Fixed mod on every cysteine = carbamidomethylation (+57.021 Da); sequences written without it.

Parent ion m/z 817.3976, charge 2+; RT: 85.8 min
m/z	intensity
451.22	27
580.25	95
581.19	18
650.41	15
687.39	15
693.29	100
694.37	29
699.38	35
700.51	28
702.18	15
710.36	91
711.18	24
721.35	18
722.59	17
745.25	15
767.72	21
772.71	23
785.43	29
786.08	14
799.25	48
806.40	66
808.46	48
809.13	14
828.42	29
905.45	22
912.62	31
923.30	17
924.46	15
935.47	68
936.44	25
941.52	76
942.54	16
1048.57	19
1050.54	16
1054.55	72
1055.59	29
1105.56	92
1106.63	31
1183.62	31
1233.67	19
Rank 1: VDWQGLEIIEEM[+15.9949]R, 99%
Calculated monoisotopic mass: 1632.7818 Da | Bond coverage: 9 of 12 | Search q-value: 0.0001 | Protein match: Lipid A biosynthesis myristoyltransferase (lpxM, P24205) | Species: Escherichia coli
Peak labels: y3 = 451.22 | y4 = 580.25 | y5 = 693.29 | y6 = 806.40 | y7 = 935.47 | y8 = 1048.57 | y9 = 1105.56 | y10 = 1233.67 | y11++ = 710.36 | b6 = 699.38 | b7 = 828.42 | b8 = 941.52 | b9 = 1054.55 | b10 = 1183.62 | precursor-H2O++ = 808.46 | y4 13C = 581.19 | y5 13C = 694.37 | y7 13C = 936.44 | b8 13C = 942.54 | b9 13C = 1055.59 | y9 13C = 1106.63

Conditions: Sampled organism(s): Escherichia coli. Cleavage enzyme: trypsin. The technique used to fragment the peptides was CID. Expect fragment mass errors of up to 0.5 m/z.